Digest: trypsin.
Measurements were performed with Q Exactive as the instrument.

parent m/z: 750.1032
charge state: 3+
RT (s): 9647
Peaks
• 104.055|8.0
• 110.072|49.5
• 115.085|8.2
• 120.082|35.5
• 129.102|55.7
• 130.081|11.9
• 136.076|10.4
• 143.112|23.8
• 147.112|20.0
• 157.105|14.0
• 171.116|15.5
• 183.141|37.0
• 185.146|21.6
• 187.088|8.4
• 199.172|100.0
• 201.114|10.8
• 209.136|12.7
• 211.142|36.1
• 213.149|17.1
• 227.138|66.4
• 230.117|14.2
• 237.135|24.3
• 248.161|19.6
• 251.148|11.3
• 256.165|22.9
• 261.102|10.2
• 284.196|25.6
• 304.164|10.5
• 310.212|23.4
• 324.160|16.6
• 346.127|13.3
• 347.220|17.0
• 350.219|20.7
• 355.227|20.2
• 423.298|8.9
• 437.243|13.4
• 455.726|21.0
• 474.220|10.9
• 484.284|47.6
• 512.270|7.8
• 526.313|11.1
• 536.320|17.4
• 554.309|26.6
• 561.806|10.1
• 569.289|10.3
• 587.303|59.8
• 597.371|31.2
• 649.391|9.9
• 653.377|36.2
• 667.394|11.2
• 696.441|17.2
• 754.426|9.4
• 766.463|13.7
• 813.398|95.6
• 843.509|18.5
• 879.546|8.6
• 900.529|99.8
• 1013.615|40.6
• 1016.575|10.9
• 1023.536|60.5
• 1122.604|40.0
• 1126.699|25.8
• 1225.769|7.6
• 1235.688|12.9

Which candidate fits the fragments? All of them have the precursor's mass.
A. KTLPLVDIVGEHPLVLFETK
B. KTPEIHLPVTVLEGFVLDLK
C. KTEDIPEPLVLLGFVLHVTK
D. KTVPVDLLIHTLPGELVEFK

The answer is KTEDIPEPLVLLGFVLHVTK, option C.

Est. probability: 99%
Assigned peaks: {"147.112": "y1 +K", "248.161": "y2 +T", "484.284": "y4 +HV", "597.371": "y5 +L", "696.441": "y6 +V", "843.509": "y7 +F", "900.529": "y8 +G", "1013.615": "y9 +L", "1126.699": "y10 +L", "1225.769": "y11 +V", "474.220": "b4", "587.303": "b5 +I", "813.398": "b7 +PE", "455.726": "b8++ +P", "1023.536": "b9 +L", "512.270": "b9++", "1122.604": "b10 +V", "561.806": "b10++", "1235.688": "b11 +L", "129.102": "y1-H2O", "569.289": "b5-H2O", "211.142": "int(IP)", "237.135": "int(HV)", "251.148": "int(LH)", "284.196": "int(LLG)", "304.164": "int(GFV)", "310.212": "int(PLV)", "346.127": "int(TED)", "350.219": "int(VLH)", "423.298": "int(PLVL)", "649.391": "int(PEPLVL)", "110.072": "immonium H", "120.082": "immonium F"}